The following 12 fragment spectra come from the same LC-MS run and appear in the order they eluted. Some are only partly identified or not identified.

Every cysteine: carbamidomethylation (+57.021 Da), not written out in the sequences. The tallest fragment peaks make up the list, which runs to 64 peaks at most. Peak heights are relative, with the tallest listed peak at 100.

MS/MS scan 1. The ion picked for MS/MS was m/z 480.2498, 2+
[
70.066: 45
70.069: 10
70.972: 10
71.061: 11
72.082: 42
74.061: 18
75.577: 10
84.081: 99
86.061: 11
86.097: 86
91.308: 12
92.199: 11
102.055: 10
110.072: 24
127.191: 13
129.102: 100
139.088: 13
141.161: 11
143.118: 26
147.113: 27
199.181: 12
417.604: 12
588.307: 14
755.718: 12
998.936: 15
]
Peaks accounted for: no assignments
First choice: unidentified

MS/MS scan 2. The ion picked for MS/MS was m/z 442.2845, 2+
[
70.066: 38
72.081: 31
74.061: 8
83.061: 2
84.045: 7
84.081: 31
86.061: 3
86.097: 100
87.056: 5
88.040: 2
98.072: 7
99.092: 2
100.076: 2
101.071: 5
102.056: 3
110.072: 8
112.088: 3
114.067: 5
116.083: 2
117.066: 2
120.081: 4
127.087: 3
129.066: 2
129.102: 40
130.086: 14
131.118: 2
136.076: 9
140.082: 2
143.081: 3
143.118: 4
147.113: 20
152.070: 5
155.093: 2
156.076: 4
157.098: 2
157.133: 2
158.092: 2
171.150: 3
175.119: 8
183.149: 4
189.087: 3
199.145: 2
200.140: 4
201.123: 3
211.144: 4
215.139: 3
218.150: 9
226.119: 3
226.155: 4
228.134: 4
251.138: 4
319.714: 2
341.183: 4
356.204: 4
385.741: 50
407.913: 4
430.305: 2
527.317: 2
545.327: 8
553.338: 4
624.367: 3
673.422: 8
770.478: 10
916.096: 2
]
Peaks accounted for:
| m/z | ion |
|---|---|
| 147.11 | y(1) +K |
| 218.15 | y(2) +A |
| 430.31 | y(4) +LV |
| 545.33 | y(5) +D |
| 673.42 | y(6) +K |
| 770.48 | y(7) +P |
| 385.74 | y(7)(2+) |
| 211.14 | b(2) +LP |
| 129.10 | y(1)-18 |
| 130.09 | y(1)-17 |
| 200.14 | y(2)-18 |
| 201.12 | y(2)-17 |
| 527.32 | y(5)-18 |
| 183.15 | a(2) |
| 226.16 | internal-PK |
| 341.18 | internal-PKD |
| 553.34 | internal-PKDLV |
| 624.37 | internal-PKDLVA |
| 70.07 | immonium P |
| 72.08 | immonium V |
| 84.08 | immonium K-17 |
| 86.10 | immonium L/I |
| 88.04 | immonium D |
First choice: LPKDLVAK
Match confidence: fairly confident, 95%
Alternatives: none close

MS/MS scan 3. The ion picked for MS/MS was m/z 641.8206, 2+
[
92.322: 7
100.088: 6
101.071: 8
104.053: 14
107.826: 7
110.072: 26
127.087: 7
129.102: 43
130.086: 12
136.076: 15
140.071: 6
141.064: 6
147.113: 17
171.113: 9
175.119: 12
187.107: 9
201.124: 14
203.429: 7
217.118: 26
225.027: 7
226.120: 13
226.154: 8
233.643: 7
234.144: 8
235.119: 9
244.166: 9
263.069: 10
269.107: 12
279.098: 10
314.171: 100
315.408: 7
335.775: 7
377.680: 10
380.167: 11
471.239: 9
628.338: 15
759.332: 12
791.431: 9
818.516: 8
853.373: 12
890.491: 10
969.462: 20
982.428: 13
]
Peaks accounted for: no assignments
First choice: not identified

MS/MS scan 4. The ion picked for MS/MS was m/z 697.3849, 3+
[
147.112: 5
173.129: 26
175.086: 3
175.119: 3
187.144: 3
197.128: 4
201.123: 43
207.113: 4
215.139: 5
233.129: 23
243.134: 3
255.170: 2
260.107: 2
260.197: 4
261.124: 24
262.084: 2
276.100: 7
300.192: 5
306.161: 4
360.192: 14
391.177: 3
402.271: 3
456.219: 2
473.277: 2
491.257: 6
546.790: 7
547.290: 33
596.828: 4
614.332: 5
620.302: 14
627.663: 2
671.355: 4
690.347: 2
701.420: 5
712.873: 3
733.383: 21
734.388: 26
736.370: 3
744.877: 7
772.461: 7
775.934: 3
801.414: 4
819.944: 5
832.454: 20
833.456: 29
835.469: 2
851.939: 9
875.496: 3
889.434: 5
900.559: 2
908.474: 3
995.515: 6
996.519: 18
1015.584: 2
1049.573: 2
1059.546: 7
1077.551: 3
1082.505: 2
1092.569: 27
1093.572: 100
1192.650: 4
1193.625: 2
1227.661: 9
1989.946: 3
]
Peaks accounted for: no assignments
First choice: unknown
A peptide near this m/z would explain some peaks: SLVPYVIEQTSR (2+), giving y(1) 175.12, b(2) 201.12, b(3) 300.19, y(4) 491.26, y(5) 620.30, y(6) 733.38, b(7) 772.46, y(7) 832.45, y(8) 995.52, y(9) 1092.57

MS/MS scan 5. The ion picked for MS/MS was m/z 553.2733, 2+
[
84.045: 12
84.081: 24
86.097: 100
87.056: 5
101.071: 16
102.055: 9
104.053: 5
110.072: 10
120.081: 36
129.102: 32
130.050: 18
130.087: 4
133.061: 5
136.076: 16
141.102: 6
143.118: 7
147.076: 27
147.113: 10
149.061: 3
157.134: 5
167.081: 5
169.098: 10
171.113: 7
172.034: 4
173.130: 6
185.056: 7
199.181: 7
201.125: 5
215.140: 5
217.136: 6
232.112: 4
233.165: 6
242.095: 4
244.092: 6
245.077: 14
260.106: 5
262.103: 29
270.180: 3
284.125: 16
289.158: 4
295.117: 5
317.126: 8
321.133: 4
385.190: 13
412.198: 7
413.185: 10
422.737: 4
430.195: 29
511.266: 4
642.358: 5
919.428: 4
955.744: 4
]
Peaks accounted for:
| m/z | ion |
|---|---|
| 147.08 | y(1) +Q |
| 262.10 | y(2) +D |
| 430.20 | y(4) +PA |
| 260.11 | b(2) +QM |
| 317.13 | b(3) +G |
| 130.05 | y(1)-17 |
| 244.09 | y(2)-18 |
| 245.08 | y(2)-17 |
| 242.10 | b(2)-18 |
| 412.20 | b(4)-18 |
| 413.19 | b(4)-17 |
| 511.27 | b(5)-18 |
| 101.07 | a(1) |
| 232.11 | a(2) |
| 141.10 | internal-PA-28 |
| 143.12 | internal-GI-28 |
| 169.10 | internal-PA |
| 171.11 | internal-GI |
| 270.18 | internal-GIV |
| 284.13 | internal-PAD |
| 84.05 | immonium Q-17 |
| 86.10 | immonium L/I |
| 104.05 | immonium M |
| 120.08 | immonium F |
First choice: QMGIVFPADQ
Match confidence: fairly confident, 85%
Alternatives: none close

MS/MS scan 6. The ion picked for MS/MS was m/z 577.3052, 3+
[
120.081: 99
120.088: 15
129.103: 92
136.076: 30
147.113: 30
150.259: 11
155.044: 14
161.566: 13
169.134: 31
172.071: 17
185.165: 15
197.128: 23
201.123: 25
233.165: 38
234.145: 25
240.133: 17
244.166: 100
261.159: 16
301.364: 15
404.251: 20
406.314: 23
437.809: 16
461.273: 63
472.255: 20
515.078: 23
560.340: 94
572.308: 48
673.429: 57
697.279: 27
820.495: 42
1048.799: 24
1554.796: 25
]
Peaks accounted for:
| m/z | ion |
|---|---|
| 147.11 | y(1) +K |
| 234.15 | y(2) +S |
| 404.25 | y(4) +GL |
| 461.27 | y(5) +G |
| 560.34 | y(6) +V |
| 673.43 | y(7) +I |
| 820.50 | y(8) +F |
| 172.07 | b(2) +GN |
| 129.10 | y(1)-18 |
| 155.04 | b(2)-17 |
| 697.28 | b(7)-17 |
| 169.13 | internal-PV-28 |
| 197.13 | internal-PV |
| 201.12 | internal-LS |
| 233.17 | internal-FI-28 |
| 261.16 | internal-FI |
| 120.08 | immonium F |
First choice: GNLDNAEPVFIVGGLSK
Match confidence: fairly confident, 90%
Alternatives: none close

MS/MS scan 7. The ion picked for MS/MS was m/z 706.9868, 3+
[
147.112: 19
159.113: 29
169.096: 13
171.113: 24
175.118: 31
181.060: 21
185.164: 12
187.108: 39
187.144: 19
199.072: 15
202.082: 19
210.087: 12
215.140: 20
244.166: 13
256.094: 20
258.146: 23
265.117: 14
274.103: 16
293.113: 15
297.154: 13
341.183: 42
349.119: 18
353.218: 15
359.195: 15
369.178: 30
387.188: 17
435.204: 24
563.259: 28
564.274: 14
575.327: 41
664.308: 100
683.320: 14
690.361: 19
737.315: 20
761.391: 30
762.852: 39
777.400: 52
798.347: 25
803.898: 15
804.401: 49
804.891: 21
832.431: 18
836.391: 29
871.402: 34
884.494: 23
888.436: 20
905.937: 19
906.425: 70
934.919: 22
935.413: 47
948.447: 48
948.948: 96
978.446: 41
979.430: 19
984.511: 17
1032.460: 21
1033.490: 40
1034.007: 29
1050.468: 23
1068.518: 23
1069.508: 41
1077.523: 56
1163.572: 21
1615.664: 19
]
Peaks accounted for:
| m/z | ion |
|---|---|
| 175.12 | y(1) +R |
| 435.20 | y(3) +EM |
| 563.26 | y(4) +Q |
| 664.31 | y(5) +T |
| 777.40 | y(6) +I |
| 906.43 | y(7) +E |
| 1069.51 | y(8) +Y |
| 979.43 | b(9) |
| 1050.47 | b(10) +A |
| 888.44 | y(7)-18 |
| 1032.46 | b(10)-18 |
First choice: FMNALTEDGAYEITQEMR
Match confidence: fairly confident, 90%
Alternatives: none close

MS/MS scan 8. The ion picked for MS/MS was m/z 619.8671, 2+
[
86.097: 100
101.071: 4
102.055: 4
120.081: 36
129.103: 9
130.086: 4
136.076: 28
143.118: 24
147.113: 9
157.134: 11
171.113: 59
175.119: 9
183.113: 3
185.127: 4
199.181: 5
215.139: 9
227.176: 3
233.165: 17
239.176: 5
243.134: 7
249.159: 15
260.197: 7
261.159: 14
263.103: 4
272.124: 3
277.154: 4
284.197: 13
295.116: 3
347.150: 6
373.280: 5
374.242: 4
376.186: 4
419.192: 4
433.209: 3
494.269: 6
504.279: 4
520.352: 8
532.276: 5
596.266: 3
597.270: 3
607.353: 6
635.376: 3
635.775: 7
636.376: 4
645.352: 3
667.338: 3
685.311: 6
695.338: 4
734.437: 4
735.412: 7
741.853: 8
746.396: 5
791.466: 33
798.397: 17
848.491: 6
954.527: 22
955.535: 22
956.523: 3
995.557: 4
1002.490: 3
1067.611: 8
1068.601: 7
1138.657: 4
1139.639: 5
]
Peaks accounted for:
| m/z | ion |
|---|---|
| 147.11 | y(1) +K |
| 955.54 | y(9) |
| 1068.60 | y(10) +I |
| 1139.64 | y(11) +A |
| 171.11 | b(2) +VA |
| 284.20 | b(3) +I |
| 995.56 | b(10) |
| 129.10 | y(1)-18 |
| 130.09 | y(1)-17 |
| 143.12 | a(2) |
| 86.10 | immonium L/I |
First choice: VAIARALANDPK
Match confidence: tentative, 40%
Alternatives: none close

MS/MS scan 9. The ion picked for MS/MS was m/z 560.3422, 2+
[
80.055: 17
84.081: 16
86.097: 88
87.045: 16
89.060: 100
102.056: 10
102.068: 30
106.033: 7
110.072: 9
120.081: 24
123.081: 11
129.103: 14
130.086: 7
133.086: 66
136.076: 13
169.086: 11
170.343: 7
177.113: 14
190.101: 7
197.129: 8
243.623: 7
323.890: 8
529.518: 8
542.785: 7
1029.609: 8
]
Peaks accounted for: no assignments
First choice: unidentified

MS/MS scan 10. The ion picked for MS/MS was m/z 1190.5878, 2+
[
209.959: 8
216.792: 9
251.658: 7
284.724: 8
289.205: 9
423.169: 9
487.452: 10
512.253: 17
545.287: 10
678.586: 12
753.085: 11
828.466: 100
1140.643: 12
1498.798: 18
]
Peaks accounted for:
| m/z | ion |
|---|---|
| 828.47 | y(7) |
| 1140.64 | y(10) +AQI |
| 1498.80 | y(14) |
| 512.25 | internal-PWEV |
First choice: AVNTSDFM[+15.9949]TADAAQIPWEVLGK
Match confidence: tentative, 60%
Alternatives: none close

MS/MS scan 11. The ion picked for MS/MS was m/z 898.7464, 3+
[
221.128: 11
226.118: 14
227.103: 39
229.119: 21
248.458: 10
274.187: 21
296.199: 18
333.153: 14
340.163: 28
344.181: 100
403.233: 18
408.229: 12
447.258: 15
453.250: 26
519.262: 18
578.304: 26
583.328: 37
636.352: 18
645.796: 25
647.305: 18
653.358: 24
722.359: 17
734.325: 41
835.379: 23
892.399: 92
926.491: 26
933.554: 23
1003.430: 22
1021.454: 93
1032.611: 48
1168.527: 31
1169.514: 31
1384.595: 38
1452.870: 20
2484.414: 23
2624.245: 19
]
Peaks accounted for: no assignments
First choice: none found

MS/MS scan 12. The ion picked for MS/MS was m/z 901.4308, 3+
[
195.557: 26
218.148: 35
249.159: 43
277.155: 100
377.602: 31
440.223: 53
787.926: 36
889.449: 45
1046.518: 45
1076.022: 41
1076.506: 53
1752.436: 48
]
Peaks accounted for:
| m/z | ion |
|---|---|
| 218.15 | y(2) +AK |
| 889.45 | y(15)(2+) |
| 277.16 | b(2) +LY |
| 440.22 | b(3) +Y |
| 249.16 | a(2) |
First choice: LYYLGGEEPEEFMHQIASYLNAK
Match confidence: tentative, 60%
Alternatives: none close

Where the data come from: Organisms in this study: Anaerostipes caccae and Pseudoramibacter alactolyticus. Conditions of this sample: material: cells; time: mid-exponential phase. Digestion protease: trypsin. Recorded with HCD fragmentation (instrument: Q Exactive).